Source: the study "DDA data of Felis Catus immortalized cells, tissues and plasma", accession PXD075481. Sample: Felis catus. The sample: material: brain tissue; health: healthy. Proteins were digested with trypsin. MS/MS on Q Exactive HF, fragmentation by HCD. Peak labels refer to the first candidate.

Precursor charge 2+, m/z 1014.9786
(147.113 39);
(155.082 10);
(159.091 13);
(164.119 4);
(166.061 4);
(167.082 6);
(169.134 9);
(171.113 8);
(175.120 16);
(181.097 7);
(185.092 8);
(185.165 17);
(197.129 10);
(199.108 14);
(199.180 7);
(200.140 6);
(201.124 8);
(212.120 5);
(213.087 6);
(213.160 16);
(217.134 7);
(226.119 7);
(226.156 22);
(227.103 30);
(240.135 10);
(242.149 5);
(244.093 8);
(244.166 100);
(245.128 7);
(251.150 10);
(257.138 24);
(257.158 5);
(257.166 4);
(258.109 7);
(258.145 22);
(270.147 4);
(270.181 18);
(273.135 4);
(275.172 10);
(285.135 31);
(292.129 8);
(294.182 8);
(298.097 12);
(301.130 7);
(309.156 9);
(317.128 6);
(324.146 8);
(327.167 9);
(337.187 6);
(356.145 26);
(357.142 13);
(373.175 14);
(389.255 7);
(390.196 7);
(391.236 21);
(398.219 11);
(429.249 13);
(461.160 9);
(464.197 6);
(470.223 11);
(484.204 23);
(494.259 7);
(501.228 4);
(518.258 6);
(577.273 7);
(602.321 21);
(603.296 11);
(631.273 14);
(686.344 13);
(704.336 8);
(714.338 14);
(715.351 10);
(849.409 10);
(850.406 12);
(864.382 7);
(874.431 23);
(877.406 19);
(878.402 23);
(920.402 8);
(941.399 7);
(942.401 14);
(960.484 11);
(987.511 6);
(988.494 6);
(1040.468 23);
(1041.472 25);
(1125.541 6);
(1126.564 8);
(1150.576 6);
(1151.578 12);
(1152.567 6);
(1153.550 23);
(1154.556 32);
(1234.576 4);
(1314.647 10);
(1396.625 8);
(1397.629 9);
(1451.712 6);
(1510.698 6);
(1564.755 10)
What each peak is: y1 +K 147.113, y2 +Q 275.172, y3 +D 390.196, y4 +Q 518.258, y5 +W 704.336, y6 +C[Carbamidomethyl] 864.382, b2 +HF 285.135, b4 +GQ 470.223, b8 878.402, y2-NH3 258.145, y3-NH3 373.175, y4-NH3 501.228, b3-H2O 324.146, a2 257.138, a8 850.406, immonium W 159.091
Top candidate: HFGQGGFFSSLC[Carbamidomethyl]WQDQK
Est. probability: 0.90
Other candidates: none
Modified residues: carbamidomethylation on C12 | Theoretical neutral mass: 2027.8948 Da | Precursor mass error: +23.6 ppm | Intensity explained: 19% | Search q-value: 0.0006 | Source protein: DnaJ heat shock protein family (Hsp40) member C6 (DNAJC6, A0ABI7YNP8) | Position in protein: 538-554 | Protein's organism: Felis catus | Neutral mass: 2027.943 Da | Residues the ladder does not order: H1-F2, G3-Q4, G5-F8, S9-L11
Probable second peptide in the scan: VLGFC[Carbamidomethyl]HYYLPEEQFPK (2+), giving b2 213.160, y2 244.166, b3 270.181, y3 391.236, b6 714.338, y7 874.431, b7 877.406, y8 987.511, b8 1040.468, y9 1150.576, b9 1153.550